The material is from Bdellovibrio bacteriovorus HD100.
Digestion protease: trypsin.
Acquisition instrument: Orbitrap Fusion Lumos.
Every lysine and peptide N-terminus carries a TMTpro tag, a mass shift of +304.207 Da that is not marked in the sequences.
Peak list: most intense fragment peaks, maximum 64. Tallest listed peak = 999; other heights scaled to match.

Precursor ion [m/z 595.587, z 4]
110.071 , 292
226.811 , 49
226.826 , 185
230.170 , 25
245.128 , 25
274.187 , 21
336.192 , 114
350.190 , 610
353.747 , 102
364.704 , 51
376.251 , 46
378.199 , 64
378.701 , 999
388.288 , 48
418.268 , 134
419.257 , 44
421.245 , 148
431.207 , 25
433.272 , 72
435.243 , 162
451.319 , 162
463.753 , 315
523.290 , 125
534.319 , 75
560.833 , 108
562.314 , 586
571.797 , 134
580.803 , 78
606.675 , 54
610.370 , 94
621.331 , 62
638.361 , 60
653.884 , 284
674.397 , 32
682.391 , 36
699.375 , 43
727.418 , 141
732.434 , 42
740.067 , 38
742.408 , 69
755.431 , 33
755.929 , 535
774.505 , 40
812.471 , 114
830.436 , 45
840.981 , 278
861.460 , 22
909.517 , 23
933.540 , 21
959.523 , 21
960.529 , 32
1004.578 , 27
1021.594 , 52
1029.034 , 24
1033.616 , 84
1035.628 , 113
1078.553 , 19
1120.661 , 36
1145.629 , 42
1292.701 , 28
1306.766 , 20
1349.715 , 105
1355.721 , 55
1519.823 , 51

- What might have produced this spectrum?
  AGEHGLGFSVVADEVRK, 99%

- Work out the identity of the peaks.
  b5 2+ at 378.701, b4 2+ at 350.190, b3 at 562.314, y11 2+ at 755.929, b7 2+ at 463.753, imm H at 110.071, y9 2+ at 653.884, y13 2+ at 840.981, y1 at 451.319, b6 2+ at 435.243, y10 2+ at 727.418, y4 2+ at 418.268, b9-H2O 2+ at 571.797, y12 2+ at 812.471, y7 2+ at 560.833, y3 2+ at 353.747, y8 2+ at 610.370, b9 2+ at 580.803, a3 at 534.319, b2 at 433.272, b10-H2O 2+ at 621.331, y14 3+ at 606.675, y6 at 1021.594, b1 at 376.251, b4 at 699.375, y7 at 1120.661, y14 2+ at 909.517, y9 at 1306.766

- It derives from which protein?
  Methyl-accepting chemotaxis protein (mcpA, Q6MJE7), residues 588 to 604.

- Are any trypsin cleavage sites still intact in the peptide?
  1 missed: after R16.